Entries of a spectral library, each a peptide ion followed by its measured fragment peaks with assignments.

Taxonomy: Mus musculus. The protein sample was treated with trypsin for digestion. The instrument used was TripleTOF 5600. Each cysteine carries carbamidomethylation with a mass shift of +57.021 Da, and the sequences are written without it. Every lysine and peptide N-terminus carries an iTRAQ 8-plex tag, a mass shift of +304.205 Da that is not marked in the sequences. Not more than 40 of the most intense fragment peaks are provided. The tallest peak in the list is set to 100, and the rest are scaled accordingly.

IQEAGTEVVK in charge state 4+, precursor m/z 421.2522
102.055 = 10 (immonium E)
136.077 = 18
139.086 = 7
141.094 = 13
143.100 = 21
145.101 = 13
145.110 = 14
147.110 = 14
153.109 = 23
160.089 = 62
162.094 = 17
163.112 = 14
201.184 = 44
203.186 = 12
205.191 = 9
212.102 = 9
215.125 = 10
219.193 = 26
221.195 = 9
258.107 = 8 (internal EAG)
270.109 = 9
305.211 = 27 (intact tag)
317.203 = 9
390.301 = 13 (a1)
418.277 = 10
418.295 = 59 (b1)
451.314 = 100 (y1)
452.183 = 8
533.318 = 12
544.348 = 10
546.350 = 19 (b2)
546.366 = 10
550.373 = 16
550.394 = 15 (y2)
675.376 = 7
675.399 = 27 (b3)
746.441 = 8 (b4)
803.454 = 14 (b5)
886.480 = 11 (b6-H2O)
1033.540 = 9 (b7)
Reliability: confident

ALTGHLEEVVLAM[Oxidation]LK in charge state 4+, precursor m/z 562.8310
110.073 = 34 (immonium H)
138.058 = 7
141.095 = 7
143.106 = 7
145.097 = 7
201.183 = 19
203.183 = 13
205.195 = 13
219.191 = 11
221.195 = 18
233.134 = 7
259.087 = 7
305.217 = 9
372.172 = 7 (internal LEE)
376.246 = 22 (b1)
450.310 = 7
451.315 = 47 (y1)
451.338 = 7
489.333 = 15 (b2)
590.388 = 9
613.846 = 8
619.381 = 8
629.381 = 8 (b4-H2O)
647.380 = 9
647.401 = 17 (b4)
647.425 = 13
648.386 = 10
718.484 = 8
756.463 = 18 (a5)
756.471 = 9
784.448 = 22
784.458 = 36 (b5)
897.538 = 17 (b6)
998.580 = 7 (a7)
1026.578 = 43 (b7)
1127.631 = 12 (a8)
1155.621 = 100 (b8)
1227.715 = 8
1254.701 = 40 (b9)
1353.755 = 11 (b10)
Reliability: confident

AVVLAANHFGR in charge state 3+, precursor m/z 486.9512
110.069 = 28 (immonium H)
136.074 = 12
141.095 = 11
143.101 = 10
145.102 = 12
147.109 = 7
153.104 = 23
160.085 = 17
174.132 = 11
175.118 = 12 (y1)
201.103 = 11
201.181 = 19
203.182 = 7
219.191 = 9
229.099 = 8
232.140 = 10 (y2)
235.081 = 7
252.110 = 7 (internal NH)
257.137 = 7 (internal HF-CO)
285.134 = 8 (internal HF)
305.215 = 9
366.183 = 6
375.244 = 7
376.246 = 100 (b1)
379.207 = 17 (y3)
388.245 = 8
406.256 = 7
434.253 = 6
447.317 = 14 (a2)
475.313 = 89 (b2)
516.266 = 14 (y4)
574.384 = 47 (b3)
591.341 = 17
630.311 = 15 (y5)
687.468 = 12 (b4)
701.344 = 21 (y6)
755.357 = 7 (y7-NH3)
772.381 = 25 (y7)
772.401 = 9
885.476 = 18
Reliability: confident

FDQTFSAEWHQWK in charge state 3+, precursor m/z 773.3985
110.073 = 84 (immonium H)
136.076 = 38
145.109 = 27
147.106 = 38
157.097 = 28
158.087 = 34
159.090 = 43 (immonium W)
160.089 = 73
162.097 = 46
171.064 = 38
175.120 = 28
201.180 = 89
203.183 = 49
219.194 = 72
221.195 = 26
223.202 = 31
285.205 = 34
305.208 = 50
323.217 = 34
323.230 = 27
376.258 = 47
440.281 = 34
451.310 = 65 (y1)
452.272 = 46 (b1)
475.311 = 28
567.321 = 42
604.357 = 100
637.396 = 57 (y2)
695.359 = 42 (b3)
703.418 = 53
765.449 = 30 (y3)
796.407 = 34 (b4)
832.398 = 23 (b11-H2O++)
902.510 = 38 (y4)
1030.503 = 27 (b6)
1077.524 = 27
1088.604 = 25 (y5)
1230.602 = 61 (b8)
1416.678 = 27 (b9)
1681.794 = 24 (b11)
Reliability: confident

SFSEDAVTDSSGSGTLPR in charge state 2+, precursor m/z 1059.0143
147.110 = 11
201.186 = 12
219.197 = 9
255.143 = 9 (y2-NH3)
272.169 = 16 (y2)
374.231 = 20
385.257 = 10 (y3)
392.239 = 20 (b1)
511.317 = 9 (a2)
539.307 = 12 (b2)
543.325 = 8 (y5)
626.339 = 9 (b3)
755.383 = 18 (b4)
774.414 = 14 (y8)
852.410 = 8 (b5-H2O)
861.439 = 100 (y9)
862.430 = 10
862.458 = 9
870.385 = 21
870.414 = 25 (b5)
941.448 = 28 (b6)
941.469 = 8
976.475 = 12 (y10)
1040.491 = 18
1040.511 = 10 (b7)
1040.546 = 22
1050.002 = 24 (precursor-H2O++)
1077.487 = 12
1077.523 = 31 (y11)
1176.583 = 12 (y12)
1247.596 = 18
1247.630 = 51 (y13)
1247.683 = 8
1256.587 = 14 (b9)
1256.624 = 8
1344.633 = 9 (y14-H2O)
1362.622 = 11
1362.662 = 17 (y14)
1491.709 = 11 (y15)
2072.994 = 8
Reliability: confident